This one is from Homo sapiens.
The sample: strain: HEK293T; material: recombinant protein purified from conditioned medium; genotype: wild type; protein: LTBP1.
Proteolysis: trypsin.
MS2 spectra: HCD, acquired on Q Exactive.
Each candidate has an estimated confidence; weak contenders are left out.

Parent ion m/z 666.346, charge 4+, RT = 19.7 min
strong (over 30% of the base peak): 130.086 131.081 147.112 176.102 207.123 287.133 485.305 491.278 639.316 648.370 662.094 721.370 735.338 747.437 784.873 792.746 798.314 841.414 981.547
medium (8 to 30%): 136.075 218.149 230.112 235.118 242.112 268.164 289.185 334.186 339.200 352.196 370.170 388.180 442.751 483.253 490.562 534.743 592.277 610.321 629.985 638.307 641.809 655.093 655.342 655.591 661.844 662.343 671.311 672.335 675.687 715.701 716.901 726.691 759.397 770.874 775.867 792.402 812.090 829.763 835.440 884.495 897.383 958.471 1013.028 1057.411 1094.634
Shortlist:
- (cam)-TQTIHSTYSHQQVIPHVYPVAAK | 0.85
- another sequence or form | 0.15
PTMs: carbamidomethylation on the N-terminus; Formula: C120H184N34O35; Calculated mass: 2661.3663 Da; Explained intensity: 78%; Cleavages seen: 16 of 22; Protein: Latent-transforming growth factor beta-binding protein 1 (LTBP1, Q14766); Residues: 531-553; Species: Homo sapiens
Matched peaks: y(1)-17 130.086; a(1) 131.081; imm Y 136.075; y(1) 147.112; int PH-28 207.123; y(2) 218.149; int QT 230.112; int PH 235.118; int PVA 268.164; b(2) 287.133; y(3) 289.185; int PHV 334.186; int PVAA 339.200; int TIH 352.196; b(3)-18 370.170; b(3) 388.180; y(8)(2+) 442.751; b(4)-18 483.253; y(5) 485.305; b(12)(3+) 490.562; y(9)(2+) 491.278; b(16)(3+) 639.316; y(6) 648.370; prec-18(4+) 661.844; prec-17(4+) 662.094; prec-17(4+) M+1 662.343; b(11)(2+) 671.311; b(17)(3+) 672.335; y(18)(3+) 675.687; y(13)-17(2+) 716.901; y(19)(3+) 721.370; b(18)(3+) 726.691; b(12)(2+) 735.338; y(7) 747.437; b(13)-18(2+) 775.867; b(13)(2+) 784.873; y(21)(3+) 792.746; y(22)(3+) 835.440; b(14)(2+) 841.414; y(8) 884.495; b(16)(2+) 958.471; y(9) 981.547; y(18)(2+) 1013.028; y(10) 1094.634